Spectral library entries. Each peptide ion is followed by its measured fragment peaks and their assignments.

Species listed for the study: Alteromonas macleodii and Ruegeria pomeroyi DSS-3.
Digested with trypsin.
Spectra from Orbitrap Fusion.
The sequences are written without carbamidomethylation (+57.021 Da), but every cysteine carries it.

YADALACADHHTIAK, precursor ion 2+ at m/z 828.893
152.057=781,
175.119=324,
185.128=92 <int AL>,
187.071=94 <int AD>,
192.077=234,
200.139=74 <y2-H2O>,
207.113=472 <a2>,
216.087=218,
218.150=292 <y2>,
221.128=468,
232.082=199,
235.108=403 <b2>,
249.123=74,
258.108=234 <int ADA>,
275.208=82,
300.154=208 <int DAL>,
306.048=76,
312.049=100,
350.134=999 <b3>,
371.191=220 <int ADAL>,
393.176=192 <a4>,
421.173=409 <b4>,
428.037=93,
432.281=156 <y4>,
506.260=196 <a5>,
512.238=85,
534.255=84 <b5>,
569.341=245 <y5>,
647.839=85,
706.395=360 <y6>,
714.425=341,
786.434=254,
892.455=83 <y8>,
1045.551=78,
1046.553=90,
1052.502=328 <y9>,
1123.522=483 <y10>,
1191.542=463,
1236.617=200 <y11>,
1422.656=78 <y13>
Certainty: 0.99

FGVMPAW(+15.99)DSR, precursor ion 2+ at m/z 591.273
157.133=191,
158.092=61 <y1-NH3>,
169.097=62 <int PA>,
173.128=68,
175.119=288 <y1>,
185.128=119,
187.144=74,
193.109=70,
199.108=81,
201.123=251,
205.097=331 <b2>,
215.139=54,
223.107=66,
227.102=88,
244.165=110,
259.143=107,
262.151=397 <y2>,
269.106=63,
304.165=421 <b3>,
374.174=128 <y6++>,
405.721=113,
462.250=66,
464.273=100,
472.327=54,
475.744=84,
476.247=94,
486.193=54,
527.319=67,
569.337=69,
579.250=64 <y4>,
582.790=78,
642.352=63,
650.288=105 <y5>,
747.340=999 <y6>,
810.434=246,
854.430=55,
878.378=230 <y7>,
897.463=79,
998.516=147,
1034.469=88 <y9>
Certainty: 0.99

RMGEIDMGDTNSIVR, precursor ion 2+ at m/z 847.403
152.057=254,
157.108=147 <y1-H2O>,
158.092=124 <y1-NH3>,
175.119=960 <y1>,
185.165=146 <int IV-CO>,
197.128=104,
213.160=176 <int IV>,
243.128=174,
257.160=202 <y2-NH3>,
387.272=224 <y3>,
457.188=111 <b4-NH3>,
460.230=128,
474.216=213 <b4>,
645.263=110 <b12-H2O++>,
645.765=112 <b12-NH3++>,
654.270=107 <b12++>,
685.295=221 <b6-NH3>,
689.392=877 <y6>,
702.323=979 <b6>,
825.395=108,
838.400=183 <precursor-H2O++>,
838.895=999 <precursor-NH3++>,
976.479=127,
992.484=689 <y9>,
1005.412=722 <b9>,
1076.637=164,
1107.495=117 <y10>,
1213.577=111,
1220.577=165 <y11>,
1221.564=118,
1302.703=121,
1307.540=130 <b12>,
1392.630=110 <a13>,
1406.646=101 <y13>,
1419.674=159,
1420.634=113 <b13>,
1492.696=112,
1520.690=144 <y14-NH3>,
1537.682=129 <y14>,
1538.708=134
Certainty: 0.99

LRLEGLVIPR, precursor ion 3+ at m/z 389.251
158.092=73 <y1-NH3>,
175.119=601 <y1>,
185.104=20,
185.165=229 <int LV-CO>,
212.140=28,
213.159=48 <int LV>,
251.102=256,
253.166=236 <b2-NH3>,
254.162=68 <y2-H2O>,
255.144=301 <y2-NH3>,
260.196=32,
270.192=109 <b2>,
271.176=24,
272.171=999 <y2>,
275.171=20,
288.202=60,
327.719=140 <y6++>,
349.234=20,
385.255=669 <y3>,
401.285=97,
412.301=21,
440.297=58,
484.259=26,
484.323=724 <y4>,
500.181=55,
500.354=211,
502.176=24,
512.319=182 <b4>,
517.273=30,
541.343=114 <a5>,
551.331=26 <b5-H2O>,
552.322=29,
569.340=704 <b5>,
571.337=38,
572.167=21,
654.429=533 <y6>,
682.422=496 <b6>,
753.496=195 <a7>,
755.495=26,
781.491=157 <b7>
Certainty: 0.99